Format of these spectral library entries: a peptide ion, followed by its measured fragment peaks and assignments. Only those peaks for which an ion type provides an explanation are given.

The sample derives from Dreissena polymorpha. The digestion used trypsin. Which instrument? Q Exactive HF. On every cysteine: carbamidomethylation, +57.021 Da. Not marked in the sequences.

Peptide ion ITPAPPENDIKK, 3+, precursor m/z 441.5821
102.055 / 23.20% Imm-E
129.102 / 100.00% y1-H2O
130.086 / 20.16% y1-NH3
147.112 / 32.36% y1
187.144 / 93.00% a2
215.139 / 27.12% b2
275.206 / 16.40% y2
388.286 / 6.98% y3
422.229 / 16.84% y7^2
470.758 / 54.93% y8^2
843.458 / 38.92% y7
940.500 / 18.18% y8
Chance of being right: 99%

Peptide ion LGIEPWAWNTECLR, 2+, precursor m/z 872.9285
143.118 / 16.47% a2
159.092 / 25.81% Imm-W
171.113 / 18.21% b2
175.119 / 20.31% y1
215.138 / 7.71% int IE-CO
225.123 / 4.34% int IE-H2O
243.133 / 11.75% int IE
256.145 / 17.98% int PW-CO
256.198 / 2.72% a3
284.141 / 25.95% int PW
284.197 / 17.41% b3
288.202 / 3.34% y2
300.157 / 10.29% int GIE
355.175 / 17.80% int PWA
385.243 / 4.82% a4
413.241 / 3.72% b4
448.235 / 12.52% y3
484.217 / 3.30% int EPWA
577.273 / 9.88% y4
658.302 / 3.16% y10-NH3^2
666.810 / 12.67% y10^2
678.327 / 11.23% y5
775.346 / 3.78% y6-NH3
792.369 / 30.47% y6
961.435 / 3.82% y7-NH3
978.453 / 64.75% y7
1049.482 / 53.96% y8
1235.566 / 22.09% y9
1315.595 / 3.63% y10-NH3
1332.617 / 100.00% y10
1443.660 / 4.99% y11-H2O
1461.648 / 8.33% y11
Chance of being right: 99%

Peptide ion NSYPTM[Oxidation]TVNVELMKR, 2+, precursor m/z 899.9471
136.076 / 100.00% Imm-Y
174.087 / 15.88% a2
175.118 / 31.52% y1
184.071 / 7.14% b2-H2O
199.107 / 6.20% int PT
202.082 / 29.83% b2
303.215 / 7.04% y2
347.132 / 32.96% b3-H2O
348.117 / 7.39% b3-NH3
365.144 / 37.79% b3
434.254 / 16.76% y3
547.333 / 6.94% y4
669.347 / 10.95% y11^2
676.382 / 26.07% y5
685.876 / 23.82% y12-CH4SO^2
717.873 / 51.37% y12^2
775.446 / 9.68% y6
799.406 / 6.99% y13^2
799.902 / 8.62% y13^2 M+1
872.471 / 7.06% y7-NH3
889.483 / 49.19% y7
988.558 / 27.05% y8
1089.603 / 33.30% y9
1172.642 / 16.92% y10-CH4SO
1236.625 / 9.34% y10
1273.690 / 20.39% y11-CH4SO
1337.674 / 6.23% y11
1370.747 / 91.65% y12-CH4SO
1434.727 / 39.58% y12
Chance of being right: 99%

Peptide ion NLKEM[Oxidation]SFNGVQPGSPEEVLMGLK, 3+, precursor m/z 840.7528
200.139 / 41.41% a2
201.122 / 7.01% int EV-CO
209.091 / 6.71% int PE-H2O
226.118 / 10.00% int QP
227.102 / 8.39% int PE
228.135 / 20.78% b2
229.120 / 5.35% int EV
242.114 / 10.07% int PGS
271.140 / 6.13% int NGV
317.216 / 8.93% y3
356.146 / 9.67% int PEE
448.260 / 21.13% y4
455.216 / 9.39% int PEEV
508.281 / 6.37% y9^2
508.785 / 7.37% y9^2 M+1
519.238 / 10.74% b9^2
542.793 / 6.08% y10-H2O^2
561.345 / 19.74% y5
628.831 / 7.57% y12^2
660.411 / 8.96% y6
683.854 / 8.95% y13-H2O^2
684.346 / 9.14% y13-NH3^2
789.442 / 7.43% y7
918.493 / 6.80% y8
980.436 / 6.38% b8
1015.547 / 58.98% y9
1037.469 / 19.71% b9
1102.530 / 27.61% b20^2
1159.609 / 20.78% y11
1256.656 / 100.00% y12
1367.693 / 9.69% y13-NH3
Chance of being right: 99%

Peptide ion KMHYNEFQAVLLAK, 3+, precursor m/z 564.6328
120.081 / 100.00% Imm-F
129.102 / 70.95% y1-H2O
130.086 / 17.79% y1-NH3
136.076 / 72.75% Imm-Y
147.113 / 31.42% y1
200.139 / 14.76% y2-H2O
201.123 / 18.75% y2-NH3
218.150 / 26.54% y2
272.123 / 6.06% b4-NH3^2
284.198 / 20.68% int AVL
299.169 / 5.44% int QAV
329.144 / 10.71% b5-NH3^2
331.232 / 22.61% y3
397.202 / 10.17% b3
402.177 / 12.21% b6^2
407.155 / 4.42% int YNE
444.318 / 24.96% y4
543.382 / 5.60% y5
544.215 / 5.43% int HYNE
560.263 / 4.71% b4
614.423 / 23.85% y6
725.456 / 17.76% y7-NH3
786.318 / 4.45% b6-NH3
803.346 / 16.20% b6
Chance of being right: 90%